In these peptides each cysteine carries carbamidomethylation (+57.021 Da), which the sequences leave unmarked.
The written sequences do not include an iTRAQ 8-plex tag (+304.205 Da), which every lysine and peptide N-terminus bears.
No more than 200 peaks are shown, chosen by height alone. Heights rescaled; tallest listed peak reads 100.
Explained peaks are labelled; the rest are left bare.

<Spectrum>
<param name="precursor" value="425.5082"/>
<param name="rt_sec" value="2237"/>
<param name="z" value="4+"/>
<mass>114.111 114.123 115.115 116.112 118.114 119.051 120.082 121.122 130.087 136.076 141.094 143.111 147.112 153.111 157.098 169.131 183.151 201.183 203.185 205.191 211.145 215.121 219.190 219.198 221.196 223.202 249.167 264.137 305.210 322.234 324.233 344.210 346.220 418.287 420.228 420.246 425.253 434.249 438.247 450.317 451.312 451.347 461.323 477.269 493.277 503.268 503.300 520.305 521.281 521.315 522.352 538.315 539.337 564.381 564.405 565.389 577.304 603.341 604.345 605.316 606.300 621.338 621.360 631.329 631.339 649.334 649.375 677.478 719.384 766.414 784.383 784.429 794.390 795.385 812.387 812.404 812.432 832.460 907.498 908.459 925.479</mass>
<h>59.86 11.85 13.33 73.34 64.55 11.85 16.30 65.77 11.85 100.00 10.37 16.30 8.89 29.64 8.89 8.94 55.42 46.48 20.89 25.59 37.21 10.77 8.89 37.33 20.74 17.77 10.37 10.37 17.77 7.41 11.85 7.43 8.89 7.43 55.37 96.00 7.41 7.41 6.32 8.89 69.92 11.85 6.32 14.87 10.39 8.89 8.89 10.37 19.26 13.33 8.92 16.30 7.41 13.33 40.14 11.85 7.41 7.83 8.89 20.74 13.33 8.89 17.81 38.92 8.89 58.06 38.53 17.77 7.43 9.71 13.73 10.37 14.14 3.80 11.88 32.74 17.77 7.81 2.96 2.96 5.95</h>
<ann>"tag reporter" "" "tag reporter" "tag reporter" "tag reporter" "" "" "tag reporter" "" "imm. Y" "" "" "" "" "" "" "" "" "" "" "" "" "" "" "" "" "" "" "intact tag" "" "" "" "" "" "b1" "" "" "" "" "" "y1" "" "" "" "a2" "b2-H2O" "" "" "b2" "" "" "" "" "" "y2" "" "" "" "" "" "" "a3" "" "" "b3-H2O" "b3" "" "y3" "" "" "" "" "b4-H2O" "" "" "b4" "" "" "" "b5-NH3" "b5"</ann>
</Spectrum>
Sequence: DTQYLPLLK 99%
Modifications: only the fixed ones
Explained intensity: 44%
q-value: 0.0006
Observed mass: 1698.004 Da
Order taken from the database: none

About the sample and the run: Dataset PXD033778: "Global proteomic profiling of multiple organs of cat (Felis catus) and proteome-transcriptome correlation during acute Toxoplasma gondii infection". This sample is of Felis catus origin. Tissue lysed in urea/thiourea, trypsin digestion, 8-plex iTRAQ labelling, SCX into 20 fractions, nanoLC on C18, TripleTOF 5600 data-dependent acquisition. Digestion of the proteins employed trypsin. The mass spectrometer used for acquisition was TripleTOF 5600.